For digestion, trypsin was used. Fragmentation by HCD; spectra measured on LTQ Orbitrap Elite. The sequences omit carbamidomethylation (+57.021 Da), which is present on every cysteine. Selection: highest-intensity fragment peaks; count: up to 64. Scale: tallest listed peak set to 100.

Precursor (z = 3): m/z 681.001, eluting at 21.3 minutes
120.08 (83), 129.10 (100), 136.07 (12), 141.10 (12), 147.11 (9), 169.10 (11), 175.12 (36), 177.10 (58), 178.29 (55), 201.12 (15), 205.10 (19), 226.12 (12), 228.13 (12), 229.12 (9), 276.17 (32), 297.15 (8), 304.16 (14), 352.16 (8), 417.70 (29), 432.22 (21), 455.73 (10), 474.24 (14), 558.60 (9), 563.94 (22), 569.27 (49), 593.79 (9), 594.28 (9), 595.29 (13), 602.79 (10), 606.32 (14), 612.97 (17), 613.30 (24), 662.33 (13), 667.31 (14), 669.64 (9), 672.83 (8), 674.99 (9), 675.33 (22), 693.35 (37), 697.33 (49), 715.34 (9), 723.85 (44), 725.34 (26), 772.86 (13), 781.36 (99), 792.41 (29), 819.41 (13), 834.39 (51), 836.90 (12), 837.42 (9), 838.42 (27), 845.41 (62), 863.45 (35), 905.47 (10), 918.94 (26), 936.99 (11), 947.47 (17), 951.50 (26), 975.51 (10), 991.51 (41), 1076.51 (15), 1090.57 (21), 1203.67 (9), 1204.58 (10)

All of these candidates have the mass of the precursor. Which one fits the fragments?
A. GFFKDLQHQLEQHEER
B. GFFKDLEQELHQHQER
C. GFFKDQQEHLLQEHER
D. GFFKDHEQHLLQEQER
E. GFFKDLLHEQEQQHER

The answer is B, GFFKDLEQELHQHQER. Series b and y, matched ions: 10 for A, 22 for B, 9 for C, 10 for D and 13 for E.

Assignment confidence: 99%
Peak assignments: 120.08 is F immonium | 175.12 is y1 | 177.10 is a2 | 201.12 is DL-CO internal | 205.10 is b2 | 229.12 is DL internal | 276.17 is FK internal | 304.16 is y2 | 352.16 is b3 | 417.70 is y6^2+ | 432.22 is y3 | 474.24 is y7^2+ | 563.94 is y13^3+ | 569.27 is y4 | 593.79 is y9-H2O^2+ | 594.28 is y9-NH3^2+ | 595.29 is b5 | 602.79 is y9^2+ | 612.97 is y14^3+ | 613.30 is y14^3+ isotope | 667.31 is y10^2+ | 672.83 is b11^2+ | 674.99 is parent-H2O^3+ | 675.33 is parent-NH3^3+ | 697.33 is y5 | 715.34 is y11-NH3^2+ | 723.85 is y11^2+ | 772.86 is y12-NH3^2+ | 781.36 is y12^2+ | 819.41 is b7-H2O | 834.39 is y6 | 836.90 is y13-NH3^2+ | 837.42 is b7 | 845.41 is y13^2+ | 918.94 is y14^2+ | 947.47 is y7 | 1076.51 is y8 | 1204.58 is y9